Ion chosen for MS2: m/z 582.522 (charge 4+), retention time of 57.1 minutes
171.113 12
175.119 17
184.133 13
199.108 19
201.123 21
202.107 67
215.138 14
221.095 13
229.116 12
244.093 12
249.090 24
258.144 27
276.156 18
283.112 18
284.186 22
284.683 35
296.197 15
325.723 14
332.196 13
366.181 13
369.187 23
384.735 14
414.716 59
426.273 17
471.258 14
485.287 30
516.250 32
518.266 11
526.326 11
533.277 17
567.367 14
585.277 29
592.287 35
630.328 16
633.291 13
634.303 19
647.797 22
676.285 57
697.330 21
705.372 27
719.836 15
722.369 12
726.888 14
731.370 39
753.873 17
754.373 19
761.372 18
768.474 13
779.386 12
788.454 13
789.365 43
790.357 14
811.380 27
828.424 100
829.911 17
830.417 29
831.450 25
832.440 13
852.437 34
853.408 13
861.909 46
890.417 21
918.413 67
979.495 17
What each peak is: 221.095 is a2+; 249.090 is b2+; 258.144 is y2-H2O+; 276.156 is y2+; 647.797 is y10++; 697.330 is y11++; 753.873 is y12++; 754.373 is y12++ iso1; 779.386 is y13-CH4SO++; 811.380 is y13++; 829.911 is y14-CH4SO++; 830.417 is y14-CH4SO++ iso1; 861.909 is y14++
Top candidate: M(ox)TADGLTDLVNHTTM(ox)FRDEK - 90%
Modifications: oxidation on M1 and oxidation on M15; Cleavages seen: 7 of 19; Measured neutral mass: 2326.059 Da

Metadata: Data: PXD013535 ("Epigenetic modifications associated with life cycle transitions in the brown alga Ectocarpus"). Organism: Ectocarpus siliculosus. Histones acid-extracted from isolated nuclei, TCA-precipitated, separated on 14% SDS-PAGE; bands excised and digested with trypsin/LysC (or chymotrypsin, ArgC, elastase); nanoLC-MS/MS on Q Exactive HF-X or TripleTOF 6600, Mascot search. Experimental condition: strain: Ec32; material: histones from isolated nuclei; extract: acid-extracted histones, SDS-PAGE gel band, protease digest. Proteolysis: trypsin. Fragmentation: HCD; instrument: Q Exactive HF-X.